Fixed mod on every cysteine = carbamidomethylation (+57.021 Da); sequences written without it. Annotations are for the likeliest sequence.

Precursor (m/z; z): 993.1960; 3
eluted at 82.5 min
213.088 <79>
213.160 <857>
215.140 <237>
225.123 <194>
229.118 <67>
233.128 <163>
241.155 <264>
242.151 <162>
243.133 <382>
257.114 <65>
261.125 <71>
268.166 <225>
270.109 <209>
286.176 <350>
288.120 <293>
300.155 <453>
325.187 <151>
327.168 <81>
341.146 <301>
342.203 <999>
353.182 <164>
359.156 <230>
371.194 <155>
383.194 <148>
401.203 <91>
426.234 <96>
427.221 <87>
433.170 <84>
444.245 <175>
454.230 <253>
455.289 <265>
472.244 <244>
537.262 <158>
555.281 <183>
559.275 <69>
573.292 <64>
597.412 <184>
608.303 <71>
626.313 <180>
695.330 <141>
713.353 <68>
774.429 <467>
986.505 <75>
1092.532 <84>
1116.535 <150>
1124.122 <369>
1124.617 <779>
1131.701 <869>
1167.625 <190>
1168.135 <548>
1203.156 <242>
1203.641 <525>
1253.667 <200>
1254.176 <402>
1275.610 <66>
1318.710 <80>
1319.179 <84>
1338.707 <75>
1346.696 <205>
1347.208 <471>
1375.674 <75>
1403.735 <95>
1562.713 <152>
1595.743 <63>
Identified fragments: y5 at 597.41; y10 at 1131.70; y20²⁺ at 1124.12; y21²⁺ +S at 1167.63; y22²⁺ +A at 1203.16; y23²⁺ +T at 1253.67; y25²⁺ +GE at 1346.70; b3 +TAL at 286.18; b5 +GE at 472.24; b6 +T at 573.29; b3-H2O at 268.17; b4-H2O at 325.19; b5-H2O at 454.23; b6-H2O at 555.28; b7-H2O at 626.31; b8-H2O at 713.35; a5 at 444.25; internal-ALG at 242.15; internal-GET-H2O at 270.11; internal-GET at 288.12; internal-LGE at 300.16; internal-ASPA at 327.17; internal-GETA at 359.16; internal-ALGE at 371.19; internal-LGET at 401.20; y20²⁺ iso1 at 1124.62; y23²⁺ iso1 at 1254.18; y25²⁺ iso1 at 1347.21
Best candidate: TALGETASPAALEAYREDHGLNLPLLVR, probability 0.90
Modified residues: none | Formula: C131H213N37O42 | Theoretical neutral mass: 2976.5669 Da | Precursor mass error: -0.2 ppm | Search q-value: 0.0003 | Protein match: ABC transporter permease (MLI01_02750, A0A4Y4B4H9)

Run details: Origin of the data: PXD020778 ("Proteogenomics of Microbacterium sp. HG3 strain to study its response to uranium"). Taxonomy: Microbacterium sp. Experimental condition: strain: HG3. The digesting enzyme was trypsin. Mass spectrometer used: Q Exactive HF.